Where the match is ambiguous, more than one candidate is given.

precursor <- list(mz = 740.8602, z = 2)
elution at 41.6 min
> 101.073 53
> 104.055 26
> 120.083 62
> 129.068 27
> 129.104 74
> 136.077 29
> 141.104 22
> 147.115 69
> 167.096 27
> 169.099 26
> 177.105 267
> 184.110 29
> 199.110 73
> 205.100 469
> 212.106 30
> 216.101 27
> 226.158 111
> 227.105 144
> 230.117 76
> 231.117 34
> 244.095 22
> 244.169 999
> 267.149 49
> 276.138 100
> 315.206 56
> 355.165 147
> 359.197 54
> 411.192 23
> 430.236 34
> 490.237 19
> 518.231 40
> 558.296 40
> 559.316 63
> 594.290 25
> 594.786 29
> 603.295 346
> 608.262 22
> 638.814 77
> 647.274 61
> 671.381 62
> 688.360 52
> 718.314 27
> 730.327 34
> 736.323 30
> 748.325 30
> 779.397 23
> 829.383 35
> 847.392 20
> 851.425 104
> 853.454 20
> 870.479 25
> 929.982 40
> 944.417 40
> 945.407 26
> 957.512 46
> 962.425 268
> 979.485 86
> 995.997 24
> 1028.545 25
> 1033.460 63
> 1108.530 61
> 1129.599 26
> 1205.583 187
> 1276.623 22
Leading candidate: GFAPEQYETVDPK - confident, 99%
Modifications: none
Chemical formula: C67H97N15O23
Theoretical neutral mass: 1479.6882 Da
Mass error: +11.9 ppm
Share of listed intensity explained: 74%
Cleavages seen: 10 of 12
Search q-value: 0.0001
Neutral mass: 1479.706 Da
Order not shown by the fragments: G1-F2, T9-V10
Annotated peaks:
101.073,imm. Q
120.083,imm. F
129.104,y(1)-H2O+
136.077,imm. Y
141.104,int AP-CO
147.115,y(1)+
169.099,int AP
177.105,a(2)+
199.110,int PE-CO
205.100,b(2)+
226.158,y(2)-H2O+
227.105,int PE
244.169,y(2)+
276.138,b(3)+
355.165,int PEQ
359.197,y(3)+
518.231,int PEQY
559.316,y(5)+
594.290,y(10)-H2O++
594.786,y(10)-NH3++
603.295,y(10)++
638.814,y(11)++
647.274,int PEQYE
688.360,y(6)+
748.325,int PEQYET
851.425,y(7)+
979.485,y(8)+
1108.530,y(9)+
1205.583,y(10)+
1276.623,y(11)+

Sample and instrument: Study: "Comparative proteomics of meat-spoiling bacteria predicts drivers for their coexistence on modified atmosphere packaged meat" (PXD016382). Sample conditions: material: bacterial cells; medium: meat simulation medium; time: exponential growth phase. Proteolytic enzyme: trypsin. Instrument used: Q Exactive HF-X. Fragmentation used: HCD.